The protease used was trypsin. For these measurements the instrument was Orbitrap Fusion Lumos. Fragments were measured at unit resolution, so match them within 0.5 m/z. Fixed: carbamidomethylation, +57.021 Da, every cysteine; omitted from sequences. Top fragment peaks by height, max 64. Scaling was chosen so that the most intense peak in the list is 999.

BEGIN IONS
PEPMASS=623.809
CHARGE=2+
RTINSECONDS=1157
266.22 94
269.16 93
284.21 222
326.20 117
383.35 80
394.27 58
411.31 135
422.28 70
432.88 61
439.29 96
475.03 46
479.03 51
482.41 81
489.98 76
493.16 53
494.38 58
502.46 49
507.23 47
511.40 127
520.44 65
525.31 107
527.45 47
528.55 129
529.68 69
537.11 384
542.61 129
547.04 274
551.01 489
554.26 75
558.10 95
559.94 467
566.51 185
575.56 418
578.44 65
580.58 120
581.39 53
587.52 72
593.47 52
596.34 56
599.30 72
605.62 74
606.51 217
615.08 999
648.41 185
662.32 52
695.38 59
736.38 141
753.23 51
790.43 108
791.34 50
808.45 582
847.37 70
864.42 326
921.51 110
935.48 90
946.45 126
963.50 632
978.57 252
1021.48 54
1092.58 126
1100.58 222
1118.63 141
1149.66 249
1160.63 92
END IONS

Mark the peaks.
284.21 is y2+; 383.35 is y3+; 511.40 is y4+; 648.41 is y5+; 808.45 is y6+; 921.51 is y7+; 978.57 is y8+; 489.98 is y8++; 1092.58 is y9+; 547.04 is y9++; 1149.66 is y10+; 575.56 is y10++; 269.16 is b3+; 326.20 is b4+; 439.29 is b5+; 599.30 is b6+; 736.38 is b7+; 864.42 is b8+; 963.50 is b9+; 482.41 is b9++; 1100.58 is b10+; 551.01 is b10++; 266.22 is y2-H2O+; 494.38 is y4-NH3+; 790.43 is y6-H2O+; 422.28 is b5-NH3+; 847.37 is b8-NH3+; 946.45 is b9-NH3+; 411.31 is a5+; 935.48 is a9+; 615.08 is p-H2O++

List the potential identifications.
PGNGICHQVHK
Certainty: 99%

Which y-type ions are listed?
y2, y3, y4, y5, y6, y7, y8, y9 and y10.